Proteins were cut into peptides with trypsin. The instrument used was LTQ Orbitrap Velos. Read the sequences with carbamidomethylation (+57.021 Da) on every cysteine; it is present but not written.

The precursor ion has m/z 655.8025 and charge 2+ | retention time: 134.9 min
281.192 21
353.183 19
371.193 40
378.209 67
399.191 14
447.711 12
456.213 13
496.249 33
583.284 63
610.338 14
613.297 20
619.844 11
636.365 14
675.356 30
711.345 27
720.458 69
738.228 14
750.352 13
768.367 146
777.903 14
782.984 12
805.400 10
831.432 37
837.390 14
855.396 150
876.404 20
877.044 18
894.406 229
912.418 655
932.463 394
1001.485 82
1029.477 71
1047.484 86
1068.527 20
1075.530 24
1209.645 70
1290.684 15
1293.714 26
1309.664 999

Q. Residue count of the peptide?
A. Its length is 13 residues.

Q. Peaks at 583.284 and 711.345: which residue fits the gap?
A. The difference is 128.061, which corresponds to glutamine (Q), residue mass 128.059.

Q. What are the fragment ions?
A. 496.249 y4, 583.284 y5 +S, 711.345 y6 +Q, 768.367 y7 +G, 855.396 y8 +S, 912.418 y9 +G, 399.191 b4, 456.213 b5 +G, 750.352 y7-H2O, 837.390 y8-H2O, 894.406 y9-H2O, 447.711 y9-H2O 2+, 371.193 a4

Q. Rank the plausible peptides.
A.
#1 [-17.0265]-QSSIGSGQSSFSR, near certain

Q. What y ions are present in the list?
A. y4, y5, y6, y7, y8 and y9.